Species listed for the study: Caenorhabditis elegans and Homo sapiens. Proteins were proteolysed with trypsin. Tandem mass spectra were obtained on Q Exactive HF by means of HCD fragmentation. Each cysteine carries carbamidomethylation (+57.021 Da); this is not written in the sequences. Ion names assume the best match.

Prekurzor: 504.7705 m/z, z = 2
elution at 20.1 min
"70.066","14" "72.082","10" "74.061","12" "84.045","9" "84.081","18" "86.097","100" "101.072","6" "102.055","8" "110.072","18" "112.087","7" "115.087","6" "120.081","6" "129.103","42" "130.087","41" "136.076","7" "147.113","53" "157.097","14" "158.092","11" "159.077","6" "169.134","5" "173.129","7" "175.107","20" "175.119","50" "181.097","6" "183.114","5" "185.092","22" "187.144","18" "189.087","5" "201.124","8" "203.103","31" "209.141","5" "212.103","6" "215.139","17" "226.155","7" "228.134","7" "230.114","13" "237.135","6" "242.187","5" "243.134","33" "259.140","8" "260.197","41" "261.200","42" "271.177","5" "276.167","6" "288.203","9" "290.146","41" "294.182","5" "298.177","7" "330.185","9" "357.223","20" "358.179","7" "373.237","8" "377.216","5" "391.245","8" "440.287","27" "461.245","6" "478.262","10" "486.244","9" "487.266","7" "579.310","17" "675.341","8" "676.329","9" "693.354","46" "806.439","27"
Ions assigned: y1 (175.119) | y2 (276.167) | y3 (377.216) | y4 (478.262) | y5 (579.310) | y6 (693.354) | y7 (806.439) | b2 (203.103) | y1-NH3 (158.092) | y2-NH3 (259.140) | y6-H2O (675.341) | y6-NH3 (676.329) | b2-H2O (185.092) | b3-H2O (298.177) | a1 (74.061) | a2 (175.107) | immonium L/I (86.097) | immonium R-NH3 (112.087)
Interpretation: TTINTTTTR
Match confidence: 0.99
Modified residues: none; Formula: C40H73N13O17; Error: +1.7 ppm; Intensity explained: 38%; Bond coverage: 7 of 8; Protein's organism: Caenorhabditis elegans; Measured neutral mass: 1007.526 Da